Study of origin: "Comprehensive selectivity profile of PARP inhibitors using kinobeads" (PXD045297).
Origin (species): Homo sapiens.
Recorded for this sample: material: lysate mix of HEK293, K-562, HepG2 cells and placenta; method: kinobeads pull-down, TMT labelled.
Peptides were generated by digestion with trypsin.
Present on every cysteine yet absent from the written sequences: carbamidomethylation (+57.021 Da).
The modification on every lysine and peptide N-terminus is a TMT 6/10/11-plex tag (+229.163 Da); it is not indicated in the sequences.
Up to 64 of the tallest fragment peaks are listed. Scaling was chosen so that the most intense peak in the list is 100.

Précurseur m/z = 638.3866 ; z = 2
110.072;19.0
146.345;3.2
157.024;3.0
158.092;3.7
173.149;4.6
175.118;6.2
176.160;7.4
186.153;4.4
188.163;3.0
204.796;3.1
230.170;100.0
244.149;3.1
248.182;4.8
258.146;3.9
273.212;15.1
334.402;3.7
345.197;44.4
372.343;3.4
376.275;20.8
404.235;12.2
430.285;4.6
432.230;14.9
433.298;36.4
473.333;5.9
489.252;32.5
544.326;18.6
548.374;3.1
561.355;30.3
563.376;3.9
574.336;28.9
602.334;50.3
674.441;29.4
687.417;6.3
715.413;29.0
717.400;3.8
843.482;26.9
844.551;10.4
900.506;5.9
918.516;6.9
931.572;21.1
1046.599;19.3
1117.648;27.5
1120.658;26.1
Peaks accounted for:
y1	376.275
y2	433.298
y3	561.355
y4	674.441
y6	844.551
y7	931.572
b1	345.197
b2	432.230
b3	489.252
b4	602.334
b5	715.413
b6	843.482
b7	900.506
y3-NH3	544.326
a2	404.235
a4	574.336
internal-SGL	258.146
cleaved tag	230.170
Top candidate: DSGLLQGK
P(correct): 99%
Chemical formula: C50[13C]8H100N12[15N]2O17; Theoretical neutral mass: 1274.7600 Da; Intensity explained: 73%; Backbone bonds with an ion: 7 of 7; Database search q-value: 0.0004; Source protein: Ribosyldihydronicotinamide dehydrogenase [quinone] (NQO2, P16083); Species: Homo sapiens; Neutral mass: 1274.759 Da; Specificity: one end was not made by the enzyme; Residues whose order the peaks leave open: none